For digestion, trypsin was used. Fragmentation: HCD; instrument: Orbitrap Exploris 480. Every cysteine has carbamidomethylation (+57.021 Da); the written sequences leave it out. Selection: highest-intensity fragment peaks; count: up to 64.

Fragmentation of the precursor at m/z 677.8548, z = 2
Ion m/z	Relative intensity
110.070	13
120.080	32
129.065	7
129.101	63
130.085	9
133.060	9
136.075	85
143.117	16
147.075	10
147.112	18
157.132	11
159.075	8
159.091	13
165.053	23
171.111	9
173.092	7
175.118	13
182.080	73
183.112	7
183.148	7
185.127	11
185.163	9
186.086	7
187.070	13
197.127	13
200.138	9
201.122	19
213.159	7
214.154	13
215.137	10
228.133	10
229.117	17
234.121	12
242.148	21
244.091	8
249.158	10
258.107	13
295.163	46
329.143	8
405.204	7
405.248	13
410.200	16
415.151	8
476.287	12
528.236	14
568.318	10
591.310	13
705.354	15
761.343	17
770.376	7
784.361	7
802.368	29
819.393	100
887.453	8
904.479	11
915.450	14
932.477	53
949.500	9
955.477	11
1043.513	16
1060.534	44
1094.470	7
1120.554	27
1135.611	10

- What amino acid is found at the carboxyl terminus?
  Tyrosine [Y].

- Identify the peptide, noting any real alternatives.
  KYIADNNIQLY (prob. 0.99)

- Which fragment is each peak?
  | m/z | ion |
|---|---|
| 182.080 | y1 |
| 295.163 | y2 |
| 405.248 | b3 |
| 476.287 | b4 |
| 591.310 | b5 |
| 705.354 | b6 |
| 819.393 | b7 |
| 410.200 | b7++ |
| 932.477 | b8 |
| 1060.534 | b9 |
| 802.368 | b7-NH3 |
| 915.450 | b8-NH3 |
| 1043.513 | b9-NH3 |
| 904.479 | a8 |
| 157.132 | int. IA-CO |
| 159.075 | int. AD-CO |
| 185.127 | int. IA |
| 187.070 | int. AD |
| 200.138 | int. NI-CO |
| 214.154 | int. IQ-CO |
| 228.133 | int. NI |
| 242.148 | int. IQ |
| 415.151 | int. ADNN |
| 136.075 | imm. Y |

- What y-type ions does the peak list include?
  y1 and y2.